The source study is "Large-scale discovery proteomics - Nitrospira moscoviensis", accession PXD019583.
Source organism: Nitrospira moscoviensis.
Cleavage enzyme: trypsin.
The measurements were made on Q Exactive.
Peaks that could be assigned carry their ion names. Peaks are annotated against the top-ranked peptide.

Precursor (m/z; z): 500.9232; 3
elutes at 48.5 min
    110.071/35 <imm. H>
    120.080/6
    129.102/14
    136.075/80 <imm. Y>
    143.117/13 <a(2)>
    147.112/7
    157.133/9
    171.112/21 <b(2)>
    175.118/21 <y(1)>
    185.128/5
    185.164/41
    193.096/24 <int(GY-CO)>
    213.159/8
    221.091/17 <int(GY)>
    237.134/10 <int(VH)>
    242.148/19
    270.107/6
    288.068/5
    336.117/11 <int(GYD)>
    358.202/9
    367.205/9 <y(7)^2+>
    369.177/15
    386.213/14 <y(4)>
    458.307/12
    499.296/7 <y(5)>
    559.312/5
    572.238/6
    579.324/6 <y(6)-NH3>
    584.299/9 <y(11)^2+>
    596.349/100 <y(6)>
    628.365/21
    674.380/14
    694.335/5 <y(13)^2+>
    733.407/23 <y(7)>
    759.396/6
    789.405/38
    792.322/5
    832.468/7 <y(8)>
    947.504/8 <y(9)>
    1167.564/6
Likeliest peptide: IGYGYDVHPLGPGR
Certainty: secure, 99%
Lower-ranked matches: n/a
Modifications: none
Calculated monoisotopic mass: 1499.7521 Da
Share of listed intensity explained: 62%
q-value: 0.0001
From protein: 2-C-methyl-D-erythritol 2,4-cyclodiphosphate synthase (ispF, A0A0K2GFY9)
Protein positions: 3-16
Protein's organism: Nitrospira moscoviensis
Order taken from the database: G4-Y5, G11-G13